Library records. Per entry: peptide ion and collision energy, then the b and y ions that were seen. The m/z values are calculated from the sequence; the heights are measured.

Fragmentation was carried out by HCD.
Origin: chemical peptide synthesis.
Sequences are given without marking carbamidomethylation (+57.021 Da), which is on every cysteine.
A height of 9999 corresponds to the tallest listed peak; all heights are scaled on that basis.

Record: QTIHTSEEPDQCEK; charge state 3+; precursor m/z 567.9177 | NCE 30
m/z 147.113 (611) y1
m/z 230.114 (241) b2
m/z 276.155 (194) y2
m/z 388.666 (9999) y6^2
m/z 436.186 (787) y3
m/z 463.714 (455) b8^2
m/z 480.257 (261) b4
m/z 512.241 (280) b9^2
m/z 564.245 (1726) y4
m/z 679.272 (2325) y5
m/z 680.278 (929) y11^2
m/z 736.820 (483) y12^2
m/z 776.324 (9999) y6
m/z 778.320 (1162) b13^2
m/z 787.344 (478) y13^2
m/z 797.379 (494) b7
m/z 905.367 (617) y7
m/z 926.421 (1238) b8
m/z 1034.410 (422) y8
m/z 1121.442 (344) y9
m/z 1222.489 (272) y10

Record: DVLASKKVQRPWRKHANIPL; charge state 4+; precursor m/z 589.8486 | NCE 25
m/z 132.102 (101) y1
m/z 215.103 (532) b2
m/z 229.155 (4548) y2
m/z 328.187 (187) b3
m/z 342.239 (88) y3
m/z 399.224 (113) b4
m/z 522.307 (119) b13^3
m/z 563.341 (119) b10^2
m/z 634.371 (115) b16^3
m/z 653.390 (270) y16^3
m/z 672.385 (823) b17^3
m/z 677.069 (619) y17^3
m/z 710.080 (9999) b18^3
m/z 714.764 (1410) y18^3

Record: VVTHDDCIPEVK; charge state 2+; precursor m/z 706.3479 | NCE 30
m/z 147.113 (3386) y1
m/z 199.144 (2671) b2
m/z 246.181 (5878) y2
m/z 300.192 (547) b3
m/z 375.224 (540) y3
m/z 414.171 (125) b7^2
m/z 437.251 (864) b4
m/z 472.277 (9677) y4
m/z 552.278 (911) b5
m/z 556.756 (6606) y9^2
m/z 583.761 (164) b10^2
m/z 585.361 (511) y5
m/z 607.280 (9999) y10^2
m/z 656.814 (1446) y11^2
m/z 667.305 (1035) b6
m/z 745.391 (1155) y6
m/z 827.335 (2425) b7
m/z 860.418 (1615) y7
m/z 940.419 (5580) b8
m/z 975.445 (4963) y8
m/z 1112.504 (1899) y9
m/z 1166.515 (2700) b10
m/z 1213.552 (2401) y10
m/z 1265.583 (868) b11

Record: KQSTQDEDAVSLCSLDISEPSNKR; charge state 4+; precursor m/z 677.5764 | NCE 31
m/z 175.119 (984) y1
m/z 257.161 (490) b2
m/z 301.174 (500) y5^2
m/z 303.214 (221) y2
m/z 344.193 (660) b3
m/z 344.667 (265) b6^2
m/z 409.212 (272) y7^2
m/z 417.257 (167) y3
m/z 445.241 (404) b4
m/z 465.754 (373) y8^2
m/z 466.701 (1698) b8^2
m/z 469.230 (416) y12^3
m/z 502.220 (690) b9^2
m/z 504.289 (251) y4
m/z 506.924 (302) y13^3
m/z 523.267 (492) y9^2
m/z 551.754 (145) b10^2
m/z 573.299 (750) b5
m/z 579.809 (662) y10^2
m/z 595.270 (384) b11^2
m/z 601.342 (6137) y5
m/z 623.325 (2292) y11^2
m/z 688.326 (1914) b6
m/z 703.341 (6918) y12^2
m/z 730.384 (1398) y6
m/z 759.883 (2934) y13^2
m/z 803.399 (9999) y14^2
m/z 817.416 (5639) y7
m/z 852.933 (2486) y15^2
m/z 888.451 (842) y16^2
m/z 930.500 (2619) y8
m/z 932.396 (2829) b8
m/z 945.941 (821) b17^2
m/z 945.965 (821) y17^2
m/z 1003.433 (5214) b9
m/z 1010.486 (192) y18^2
m/z 1045.527 (3335) y9
m/z 1068.000 (100) y19^2
m/z 1102.501 (774) b10
m/z 1102.505 (774) b20^2
m/z 1158.611 (954) y10
m/z 1189.533 (292) b11
m/z 1245.643 (1439) y11
m/z 1405.674 (525) y12

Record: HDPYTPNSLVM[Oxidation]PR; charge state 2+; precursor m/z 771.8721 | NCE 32
m/z 175.119 (126) y1
m/z 253.093 (9999) b2
m/z 272.172 (241) y2
m/z 350.146 (53) b3
m/z 419.207 (139) y3
m/z 465.247 (192) y8^2
m/z 513.209 (235) b4
m/z 515.771 (190) y9^2
m/z 518.276 (74) y4
m/z 614.257 (323) b5
m/z 645.829 (461) y11^2
m/z 703.343 (71) y12^2
m/z 718.392 (209) y6
m/z 832.435 (142) y7
m/z 929.487 (2778) y8
m/z 1030.535 (598) y9
m/z 1124.537 (114) b10
m/z 1193.598 (195) y10
m/z 1271.573 (47) b11
m/z 1290.651 (3757) y11
m/z 1405.678 (282) y12

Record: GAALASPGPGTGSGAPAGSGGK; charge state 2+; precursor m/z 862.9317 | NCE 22
m/z 147.113 (197) y1
m/z 200.103 (1238) b3
m/z 261.156 (551) y3
m/z 313.187 (1496) b4
m/z 348.188 (309) y4
m/z 384.224 (2685) b5
m/z 405.209 (751) y5
m/z 471.256 (6533) b6
m/z 550.770 (167) y14^2
m/z 568.309 (423) b7
m/z 573.299 (3757) y7
m/z 579.281 (157) y15^2
m/z 625.330 (781) b8
m/z 627.807 (9667) y16^2
m/z 644.336 (265) y8
m/z 671.323 (4602) y17^2
m/z 701.358 (499) y9
m/z 706.842 (770) y18^2
m/z 763.384 (926) y19^2
m/z 779.405 (215) b10
m/z 788.390 (280) y10
m/z 798.902 (582) y20^2
m/z 845.411 (2444) y11
m/z 880.452 (684) b11
m/z 946.459 (554) y12
m/z 1024.506 (307) b13
m/z 1100.533 (1362) y14
m/z 1152.564 (1257) b15
m/z 1157.555 (969) y15
m/z 1254.607 (9999) y16
m/z 1341.639 (2644) y17
m/z 1412.676 (922) y18

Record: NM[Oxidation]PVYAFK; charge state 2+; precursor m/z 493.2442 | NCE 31
m/z 147.113 (2473) y1
m/z 262.086 (4216) b2
m/z 294.181 (1136) y2
m/z 362.705 (1196) y6^2
m/z 365.218 (1256) y3
m/z 436.223 (684) y7^2
m/z 528.282 (2802) y4
m/z 627.350 (828) y5
m/z 724.403 (9999) y6

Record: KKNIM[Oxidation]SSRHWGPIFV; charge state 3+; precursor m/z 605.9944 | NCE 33
m/z 118.086 (3603) y1
m/z 129.102 (9999) b2^2
m/z 186.124 (154) b3^2
m/z 257.197 (676) b2
m/z 265.155 (5898) y2
m/z 371.240 (282) b3
m/z 481.266 (312) b8^2
m/z 549.795 (1450) b9^2
m/z 549.796 (1450) y9^2
m/z 642.835 (975) b10^2
m/z 671.346 (5786) b11^2
m/z 718.392 (259) b6
m/z 718.392 (259) y6
m/z 719.872 (1122) b12^2
m/z 776.414 (3503) b13^2
m/z 780.393 (289) y13^2
m/z 844.440 (410) y14^2
m/z 849.948 (660) b14^2
m/z 855.451 (274) y7

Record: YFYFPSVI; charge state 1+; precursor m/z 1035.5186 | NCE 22
m/z 231.170 (288) y2
m/z 311.139 (974) b2
m/z 318.202 (133) y3
m/z 415.255 (9999) y4
m/z 474.202 (3208) b3
m/z 562.324 (2359) y5
m/z 621.271 (1504) b4
m/z 718.324 (504) b5
m/z 725.387 (651) y6
m/z 805.356 (427) b6
m/z 904.424 (2265) b7

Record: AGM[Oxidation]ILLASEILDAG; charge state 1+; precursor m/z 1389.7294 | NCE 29
m/z 147.076 (67) y2
m/z 276.101 (2468) b3
m/z 375.187 (312) y4
m/z 389.185 (3852) b4
m/z 488.271 (173) y5
m/z 502.269 (9071) b5
m/z 615.353 (9472) b6
m/z 617.314 (200) y6
m/z 686.391 (9999) b7
m/z 704.346 (165) y7
m/z 773.423 (2956) b8
m/z 775.383 (225) y8
m/z 888.467 (288) y9
m/z 902.465 (6342) b9
m/z 1015.549 (5009) b10
m/z 1128.633 (1131) b11
m/z 1243.660 (923) b12
m/z 1314.697 (623) b13

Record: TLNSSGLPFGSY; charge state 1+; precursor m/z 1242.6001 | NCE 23
m/z 215.139 (5) b2
m/z 326.135 (22) y3
m/z 329.182 (29) b3
m/z 416.214 (25) b4
m/z 473.203 (30) y4
m/z 503.246 (31) b5
m/z 560.267 (269) b6
m/z 570.256 (9999) y5
m/z 673.352 (1711) b7
m/z 683.340 (444) y6
m/z 740.361 (516) y7
m/z 770.404 (123) b8
m/z 827.393 (274) y8
m/z 914.425 (327) y9
m/z 917.473 (673) b9
m/z 974.494 (333) b10
m/z 1028.468 (429) y10
m/z 1061.526 (598) b11
m/z 1141.552 (8) y11

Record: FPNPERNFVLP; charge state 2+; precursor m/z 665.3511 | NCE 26
m/z 116.071 (3769) y1
m/z 229.155 (3423) y2
m/z 245.128 (3796) b2
m/z 428.209 (2551) b7^2
m/z 501.743 (2204) b8^2
m/z 543.291 (7509) y9^2
m/z 551.277 (9999) b9^2
m/z 607.819 (6708) b10^2
m/z 874.478 (2925) y7
m/z 1002.479 (2563) b8
m/z 1085.574 (9311) y9
m/z 1101.548 (6557) b9
m/z 1214.632 (5688) b10